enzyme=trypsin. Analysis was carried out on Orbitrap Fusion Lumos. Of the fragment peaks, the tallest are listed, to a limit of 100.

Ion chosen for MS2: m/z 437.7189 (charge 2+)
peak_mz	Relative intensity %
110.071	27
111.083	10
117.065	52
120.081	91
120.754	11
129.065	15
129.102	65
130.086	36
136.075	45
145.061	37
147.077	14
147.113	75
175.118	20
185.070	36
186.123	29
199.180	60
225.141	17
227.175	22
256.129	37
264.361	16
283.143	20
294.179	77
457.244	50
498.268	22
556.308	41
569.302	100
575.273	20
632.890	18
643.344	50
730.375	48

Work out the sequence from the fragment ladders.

The precursor ion at m/z 437.7189 carries charge 2+, so its neutral mass is 873.423 Da.

y series, read from the C-terminus, beginning at water plus a proton (19.018):
y1 147.113: +128.095 = K
y2 294.179: +147.066 = F
y3 457.244: +163.065 = Y
y4 556.308: +99.064 = V
y5 643.344: +87.036 = S
y6 730.375: +87.031 = S
End of the y ladder to MH+: 144.06 = a gap that could be G + S

Putting the steps together: <gap 144.06>SSVYFK. This is not a full sequence.

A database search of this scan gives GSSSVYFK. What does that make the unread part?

The gap of 144.06 is GS, calculated 144.053.
Its calculated mass is 873.423 Da, and the precursor gives 873.423.

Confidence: 99%
Explained peaks:
| m/z | ion |
|---|---|
| 147.113 | y1 |
| 294.179 | y2 |
| 457.244 | y3 |
| 556.308 | y4 |
| 643.344 | y5 |
| 730.375 | y6 |
| 145.061 | b2 |
| 129.102 | y1-18 |
| 130.086 | y1-17 |
| 117.065 | a2 |
| 120.081 | Imm-F |
| 136.075 | Imm-Y |